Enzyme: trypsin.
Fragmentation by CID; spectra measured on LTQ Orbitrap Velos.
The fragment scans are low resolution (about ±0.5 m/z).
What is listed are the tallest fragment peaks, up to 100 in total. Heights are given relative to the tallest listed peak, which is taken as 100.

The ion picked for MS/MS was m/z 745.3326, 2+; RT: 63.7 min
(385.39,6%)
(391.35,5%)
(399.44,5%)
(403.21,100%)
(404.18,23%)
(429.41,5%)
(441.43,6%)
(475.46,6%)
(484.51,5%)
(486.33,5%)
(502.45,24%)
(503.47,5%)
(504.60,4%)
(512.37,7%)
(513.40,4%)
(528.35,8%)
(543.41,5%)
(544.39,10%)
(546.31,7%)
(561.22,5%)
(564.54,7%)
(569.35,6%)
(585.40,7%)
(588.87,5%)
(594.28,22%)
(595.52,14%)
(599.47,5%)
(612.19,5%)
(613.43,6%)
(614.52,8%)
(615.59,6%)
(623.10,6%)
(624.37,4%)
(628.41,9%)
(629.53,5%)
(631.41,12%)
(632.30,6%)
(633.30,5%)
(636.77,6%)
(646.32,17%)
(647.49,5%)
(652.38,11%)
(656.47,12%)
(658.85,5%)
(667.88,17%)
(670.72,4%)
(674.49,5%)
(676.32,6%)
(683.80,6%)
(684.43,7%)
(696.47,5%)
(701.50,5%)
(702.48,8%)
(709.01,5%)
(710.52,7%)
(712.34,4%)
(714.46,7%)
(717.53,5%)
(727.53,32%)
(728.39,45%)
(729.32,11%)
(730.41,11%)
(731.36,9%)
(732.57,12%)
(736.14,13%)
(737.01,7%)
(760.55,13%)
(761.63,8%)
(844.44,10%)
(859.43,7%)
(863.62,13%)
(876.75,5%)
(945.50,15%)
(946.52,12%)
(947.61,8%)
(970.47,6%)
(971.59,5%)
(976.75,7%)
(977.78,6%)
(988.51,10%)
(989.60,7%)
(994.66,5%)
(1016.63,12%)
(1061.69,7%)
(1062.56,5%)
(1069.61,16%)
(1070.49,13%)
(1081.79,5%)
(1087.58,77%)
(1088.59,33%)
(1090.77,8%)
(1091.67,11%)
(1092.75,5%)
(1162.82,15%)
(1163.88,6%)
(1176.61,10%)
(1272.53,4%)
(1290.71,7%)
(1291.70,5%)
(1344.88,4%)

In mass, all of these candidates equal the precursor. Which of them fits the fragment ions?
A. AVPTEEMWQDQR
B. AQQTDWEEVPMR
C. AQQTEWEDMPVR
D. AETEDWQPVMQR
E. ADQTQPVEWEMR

The answer is B, AQQTDWEEVPMR. Matched fragment ions of the b and y series: 5 for A, 14 for B, 6 for C, 3 for D and 3 for E.

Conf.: strong
Fragment ions: {"y3": 403.21, "b9": 1087.58, "b9 iso1": 1088.59, "y4": 502.45, "y3 iso1": 404.18, "b9-H2O": 1069.61, "y9": 1162.82, "b9-H2O iso1": 1070.49, "y6": 760.55, "y5": 631.41, "b5": 544.39, "b8": 988.51, "y6 iso1": 761.63, "y10": 1290.71, "b7": 859.43, "b8 iso1": 989.60, "y8": 1061.69, "y5-H2O": 613.43, "y9 iso1": 1163.88, "b8-H2O": 970.47, "y3-H2O": 385.39, "y5 iso1": 632.30, "b4": 429.41, "y8 iso1": 1062.56, "y10 iso1": 1291.70, "y4 iso1": 503.47, "b6-H2O": 712.34}